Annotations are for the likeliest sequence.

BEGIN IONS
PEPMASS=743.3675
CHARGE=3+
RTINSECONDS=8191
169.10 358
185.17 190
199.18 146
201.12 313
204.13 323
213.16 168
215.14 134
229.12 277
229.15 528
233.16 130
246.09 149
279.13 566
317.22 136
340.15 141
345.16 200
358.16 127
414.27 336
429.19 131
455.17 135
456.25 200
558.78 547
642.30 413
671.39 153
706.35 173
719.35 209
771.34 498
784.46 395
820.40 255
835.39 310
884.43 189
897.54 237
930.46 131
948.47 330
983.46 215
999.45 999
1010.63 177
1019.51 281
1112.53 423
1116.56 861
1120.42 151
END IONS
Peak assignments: b9 at 999.45; y10 at 1116.56; y10++ at 558.78; b7 at 771.34; b10 at 1112.53; b6 at 642.30; internal PA at 169.10; y8 at 948.47; internal VE-CO at 201.12; y7 at 835.39; y9 at 1019.51; internal VE at 229.12; y6-NH3++ at 345.16; internal NVEI at 456.25; b8 at 884.43; y6 at 706.35; internal EID-H2O at 340.15; b4 at 429.19; y8-H2O at 930.46; internal EID at 358.16
Putative peptide: SGHFNVEIDIPALEEMAVEK (almost certain)
Modified residues: none; Elemental formula: C98H154N24O33S; Monoisotopic mass: 2227.0831 Da; Bonds covered: 10 of 19; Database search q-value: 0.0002; Protein match: Adenosylhomocysteinase (ahcY, O67240); Protein's organism: Aquifex aeolicus; Observed mass: 2227.081 Da; Cleavage: one end was not made by the enzyme

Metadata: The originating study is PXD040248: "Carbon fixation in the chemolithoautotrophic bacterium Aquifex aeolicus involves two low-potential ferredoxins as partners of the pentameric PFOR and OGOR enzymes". Organism: Aquifex aeolicus. The sample: strain: VF5; material: cells; medium: SME mineral medium with thiosulfate under H2/CO2; time: late exponential phase; extract: total protein extract (5% SDS), S-Trap digestion. The peptides come from proteins digested with trypsin. Spectra were recorded on Q Exactive using HCD fragmentation.